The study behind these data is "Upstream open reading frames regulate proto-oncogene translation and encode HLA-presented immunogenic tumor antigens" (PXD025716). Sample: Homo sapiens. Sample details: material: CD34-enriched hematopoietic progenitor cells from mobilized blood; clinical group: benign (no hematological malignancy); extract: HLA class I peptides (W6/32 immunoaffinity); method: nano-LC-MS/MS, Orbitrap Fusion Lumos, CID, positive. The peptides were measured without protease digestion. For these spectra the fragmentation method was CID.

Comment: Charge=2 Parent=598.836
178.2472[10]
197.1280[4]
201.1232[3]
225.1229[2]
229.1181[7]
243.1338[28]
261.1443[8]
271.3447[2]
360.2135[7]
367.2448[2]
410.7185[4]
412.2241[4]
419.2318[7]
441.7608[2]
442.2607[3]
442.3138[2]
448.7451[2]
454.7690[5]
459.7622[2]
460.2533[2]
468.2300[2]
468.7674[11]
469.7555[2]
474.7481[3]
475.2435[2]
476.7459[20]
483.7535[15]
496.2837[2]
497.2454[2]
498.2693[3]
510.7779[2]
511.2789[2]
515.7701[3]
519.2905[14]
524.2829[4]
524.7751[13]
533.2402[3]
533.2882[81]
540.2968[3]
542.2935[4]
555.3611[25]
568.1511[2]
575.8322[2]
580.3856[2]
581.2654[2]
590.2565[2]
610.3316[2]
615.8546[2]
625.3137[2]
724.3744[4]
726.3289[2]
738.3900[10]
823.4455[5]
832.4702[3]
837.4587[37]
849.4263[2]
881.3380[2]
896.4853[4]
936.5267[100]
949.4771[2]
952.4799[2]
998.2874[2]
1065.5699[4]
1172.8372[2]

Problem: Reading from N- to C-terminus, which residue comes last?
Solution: Leucine or isoleucine, i.e. L/I.

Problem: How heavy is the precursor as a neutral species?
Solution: 1195.657 Da, found by subtracting 1.00728 from the m/z and multiplying the difference by 2.

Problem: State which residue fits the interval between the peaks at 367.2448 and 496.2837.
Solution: Gap of 129.0389 observed, consistent with residue mass 129.0426 for glutamate (E).

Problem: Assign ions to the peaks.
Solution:
| m/z | ion |
|---|---|
| 261.1443 | y2 |
| 360.2135 | y3 |
| 542.2935 | y9(2+) |
| 367.2448 | b3 |
| 496.2837 | b4 |
| 610.3316 | b5 |
| 738.3900 | b6 |
| 837.4587 | b7 |
| 419.2318 | b7(2+) |
| 936.5267 | b8 |
| 468.7674 | b8(2+) |
| 1065.5699 | b9 |
| 533.2882 | b9(2+) |
| 243.1338 | y2-H2O |
| 410.7185 | b7-NH3(2+) |
| 459.7622 | b8-H2O(2+) |
| 460.2533 | b8-NH3(2+) |
| 524.2829 | b9-H2O(2+) |
| 524.7751 | b9-NH3(2+) |
| 201.1232 | int VE-CO |
| 229.1181 | int VE |
| 497.2454 | int PREN |
| 724.3744 | int PRENQV |

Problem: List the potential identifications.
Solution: LPRENQVVEL 0.99